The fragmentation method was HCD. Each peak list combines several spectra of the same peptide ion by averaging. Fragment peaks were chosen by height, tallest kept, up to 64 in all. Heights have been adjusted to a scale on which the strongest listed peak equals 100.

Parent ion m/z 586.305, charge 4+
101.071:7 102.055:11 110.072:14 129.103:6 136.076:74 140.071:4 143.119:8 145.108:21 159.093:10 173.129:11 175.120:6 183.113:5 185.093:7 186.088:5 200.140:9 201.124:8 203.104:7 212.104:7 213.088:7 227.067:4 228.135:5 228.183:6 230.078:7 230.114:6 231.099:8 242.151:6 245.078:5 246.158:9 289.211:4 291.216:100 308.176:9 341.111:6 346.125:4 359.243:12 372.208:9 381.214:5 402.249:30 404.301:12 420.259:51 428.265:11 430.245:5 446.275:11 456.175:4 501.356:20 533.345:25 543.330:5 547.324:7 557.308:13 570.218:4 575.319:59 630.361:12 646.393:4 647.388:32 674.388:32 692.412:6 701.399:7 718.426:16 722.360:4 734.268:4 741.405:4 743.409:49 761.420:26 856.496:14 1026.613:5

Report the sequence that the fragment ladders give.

The precursor has m/z 586.305 and charge 4+, which gives a neutral mass of 2341.191 Da.

y series | from C-terminus | start H2O + H+ (19.018):
y1 291.216: +272.198 = K(+144.10)
y2 420.259: +129.043 = E
y3 533.345: +113.086 = L/I
y4 647.388: +114.043 = N
y5 718.426: +71.038 = A
Gap from the last y ion to MH+: 1623.77 = a gap, not read here

Beginning at a proton (1.007), read the b ions from the N-terminus:
b1 246.158: +245.151 = T with the terminal +144.10
b2 359.243: +113.085 = L/I
b3 446.275: +87.032 = S
b4 575.319: +129.044 = E
b5 674.388: +99.069 = V
b6 761.420: +87.032 = S

From b 761.420, y 718.426 and the neutral mass: 863.36 = a gap, not read here

What the steps support is (+144.10)-TLSEVS<gap 863.36>ANLEK(+144.10); they leave the rest open. Mass does not tell L from I, so L stands for either.

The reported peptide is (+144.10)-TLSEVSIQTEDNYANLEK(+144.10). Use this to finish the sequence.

863.36 Da is IQTEDNY, whose residues add up to 863.366.
Whole peptide: calculated 2341.189 Da, measured 2341.191.

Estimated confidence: 0.99
Peak assignments: y1 = 291.22 | imm. Y = 136.08 | b4 = 575.32 | y2 = 420.26 | b6-H2O = 743.41 | b5 = 674.39 | y4 = 647.39 | y2-H2O = 402.25 | b6 = 761.42 | y3 = 533.35 | whole tag = 145.11 | y5 = 718.43 | b7-H2O = 856.50 | b4-H2O = 557.31 | y4-NH3 = 630.36 | b2 = 359.24 | b3 = 446.28 | b3-H2O = 428.27 | imm. E = 102.06 | int(LS-CO) = 173.13 | b1 = 246.16 | int(NL-CO) = 200.14 | int(TE) = 231.10 | int(LS) = 201.12 | int(QT-H2O) = 212.10 | int(DN) = 230.08 | int(TE-H2O) = 213.09 | int(TE-CO) = 203.10 | imm. Q = 101.07 | a4 = 547.32 | y5-NH3 = 701.40 | int(QT) = 230.11 | int(IQ) = 242.15 | int(NL) = 228.14 | int(AN) = 186.09 | int(LS-H2O) = 183.11 | int(ED) = 245.08 | a5 = 646.39 | int(ED-H2O) = 227.07 | int(TED) = 346.13